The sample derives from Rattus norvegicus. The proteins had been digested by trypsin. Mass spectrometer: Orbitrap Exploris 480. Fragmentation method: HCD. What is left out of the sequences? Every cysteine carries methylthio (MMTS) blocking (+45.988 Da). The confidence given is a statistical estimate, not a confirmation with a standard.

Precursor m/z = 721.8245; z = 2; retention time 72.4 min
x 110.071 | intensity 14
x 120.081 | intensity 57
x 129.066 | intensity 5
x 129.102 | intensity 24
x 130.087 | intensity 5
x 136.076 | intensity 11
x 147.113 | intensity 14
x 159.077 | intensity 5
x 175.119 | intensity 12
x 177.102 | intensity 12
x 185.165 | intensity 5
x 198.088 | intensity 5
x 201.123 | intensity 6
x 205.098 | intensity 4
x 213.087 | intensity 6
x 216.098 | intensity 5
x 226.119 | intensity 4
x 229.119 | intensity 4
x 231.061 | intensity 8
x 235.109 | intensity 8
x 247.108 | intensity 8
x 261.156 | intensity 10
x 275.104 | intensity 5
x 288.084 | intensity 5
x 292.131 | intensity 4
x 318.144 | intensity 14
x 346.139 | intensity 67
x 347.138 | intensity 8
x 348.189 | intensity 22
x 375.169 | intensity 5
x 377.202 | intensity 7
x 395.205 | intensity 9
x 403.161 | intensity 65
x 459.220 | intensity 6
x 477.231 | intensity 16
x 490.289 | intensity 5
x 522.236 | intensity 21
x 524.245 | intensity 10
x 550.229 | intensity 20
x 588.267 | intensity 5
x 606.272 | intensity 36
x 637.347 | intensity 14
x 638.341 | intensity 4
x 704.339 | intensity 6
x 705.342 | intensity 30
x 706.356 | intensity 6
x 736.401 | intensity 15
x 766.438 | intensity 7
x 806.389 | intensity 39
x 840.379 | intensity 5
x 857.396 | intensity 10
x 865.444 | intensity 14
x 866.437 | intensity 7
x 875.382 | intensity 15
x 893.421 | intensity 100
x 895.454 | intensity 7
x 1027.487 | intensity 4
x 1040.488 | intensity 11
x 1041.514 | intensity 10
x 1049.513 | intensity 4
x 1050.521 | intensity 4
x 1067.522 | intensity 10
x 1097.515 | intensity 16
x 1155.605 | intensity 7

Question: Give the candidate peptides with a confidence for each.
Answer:
* (pyro)-QYAGFSTVEESNK - firm

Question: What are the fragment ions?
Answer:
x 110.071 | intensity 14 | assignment ?
x 120.081 | intensity 57 | assignment Imm-F
x 129.066 | intensity 5 | assignment int(AG)
x 129.102 | intensity 24 | assignment y1-18
x 130.087 | intensity 5 | assignment y1-17
x 136.076 | intensity 11 | assignment Imm-Y
x 147.113 | intensity 14 | assignment y1
x 159.077 | intensity 5 | assignment ?
x 175.119 | intensity 12 | assignment ?
x 177.102 | intensity 12 | assignment int(GF-28)
x 185.165 | intensity 5 | assignment ?
x 198.088 | intensity 5 | assignment ?
x 201.123 | intensity 6 | assignment int(TV)
x 205.098 | intensity 4 | assignment int(GF)
x 213.087 | intensity 6 | assignment ?
x 216.098 | intensity 5 | assignment ?
x 226.119 | intensity 4 | assignment ?
x 229.119 | intensity 4 | assignment int(VE)
x 231.061 | intensity 8 | assignment ?
x 235.109 | intensity 8 | assignment int(YA)
x 247.108 | intensity 8 | assignment a2
x 261.156 | intensity 10 | assignment y2
x 275.104 | intensity 5 | assignment b2
x 288.084 | intensity 5 | assignment ?
x 292.131 | intensity 4 | assignment int(YAG)
x 318.144 | intensity 14 | assignment a3
x 346.139 | intensity 67 | assignment b3
x 347.138 | intensity 8 | assignment ?
x 348.189 | intensity 22 | assignment y3
x 375.169 | intensity 5 | assignment a4
x 377.202 | intensity 7 | assignment ?
x 395.205 | intensity 9 | assignment ?
x 403.161 | intensity 65 | assignment b4
x 459.220 | intensity 6 | assignment y4-18
x 477.231 | intensity 16 | assignment y4
x 490.289 | intensity 5 | assignment ?
x 522.236 | intensity 21 | assignment a5
x 524.245 | intensity 10 | assignment ?
x 550.229 | intensity 20 | assignment b5
x 588.267 | intensity 5 | assignment y5-18
x 606.272 | intensity 36 | assignment y5
x 637.347 | intensity 14 | assignment ?
x 638.341 | intensity 4 | assignment ?
x 704.339 | intensity 6 | assignment ?
x 705.342 | intensity 30 | assignment y6
x 706.356 | intensity 6 | assignment ?
x 736.401 | intensity 15 | assignment ?
x 766.438 | intensity 7 | assignment ?
x 806.389 | intensity 39 | assignment y7
x 840.379 | intensity 5 | assignment ?
x 857.396 | intensity 10 | assignment ?
x 865.444 | intensity 14 | assignment ?
x 866.437 | intensity 7 | assignment ?
x 875.382 | intensity 15 | assignment ?
x 893.421 | intensity 100 | assignment y8
x 895.454 | intensity 7 | assignment ?
x 1027.487 | intensity 4 | assignment ?
x 1040.488 | intensity 11 | assignment y9
x 1041.514 | intensity 10 | assignment ?
x 1049.513 | intensity 4 | assignment ?
x 1050.521 | intensity 4 | assignment ?
x 1067.522 | intensity 10 | assignment ?
x 1097.515 | intensity 16 | assignment y10
x 1155.605 | intensity 7 | assignment ?

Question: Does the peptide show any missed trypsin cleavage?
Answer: Count: 0.

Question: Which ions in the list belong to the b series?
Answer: b2, b3, b4 and b5.

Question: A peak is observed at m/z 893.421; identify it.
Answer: Identity of m/z 893.421: y8 - the last 8 residues (STVEESNK), charge 1+.

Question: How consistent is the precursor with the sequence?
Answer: With a calculated m/z of 721.8253, the error comes to -1.2 ppm.